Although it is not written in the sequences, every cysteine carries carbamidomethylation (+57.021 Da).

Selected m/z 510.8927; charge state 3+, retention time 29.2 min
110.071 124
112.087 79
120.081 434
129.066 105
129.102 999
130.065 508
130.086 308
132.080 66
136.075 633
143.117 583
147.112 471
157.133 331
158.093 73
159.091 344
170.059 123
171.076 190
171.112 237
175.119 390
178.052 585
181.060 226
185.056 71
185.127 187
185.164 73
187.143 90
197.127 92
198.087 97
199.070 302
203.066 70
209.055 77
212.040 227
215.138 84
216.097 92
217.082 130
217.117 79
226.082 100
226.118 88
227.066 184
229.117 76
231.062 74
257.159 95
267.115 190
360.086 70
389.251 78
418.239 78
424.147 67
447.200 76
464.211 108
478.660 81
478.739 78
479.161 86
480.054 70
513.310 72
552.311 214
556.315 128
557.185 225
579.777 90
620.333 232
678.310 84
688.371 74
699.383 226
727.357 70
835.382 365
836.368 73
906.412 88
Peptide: QDESDEQFYNKK (confident, 99%)
Elemental formula: C65H95N17O26
Calculated mass: 1529.6634 Da
Intensity explained: 34%
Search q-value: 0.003
From protein: Protein SCD6 (SCD6, P45978)
Location: 235-246
Neutral mass: 1529.656 Da
Fragment annotation:
y1-18 129.10
immonium Y 136.08
y1 147.11
immonium F 120.08
y1-17 130.09
y5 699.38
b5-18 557.19
y4 552.31
b2-17 227.07
b2-18 226.08
a2 216.10
y9^2 579.78
y3 389.25
y7^2 478.74

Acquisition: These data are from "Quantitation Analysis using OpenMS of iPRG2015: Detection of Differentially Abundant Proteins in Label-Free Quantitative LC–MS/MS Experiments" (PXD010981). The biological material was derived from Saccharomyces cerevisiae. Conditions of this sample: strain: S288c (ATCC 204508); material: tryptic digest of whole cells with spiked-in protein digests; spike-in mixture: sample 1. Protease: trypsin. The instrument was Q Exactive, and the fragmentation method was HCD.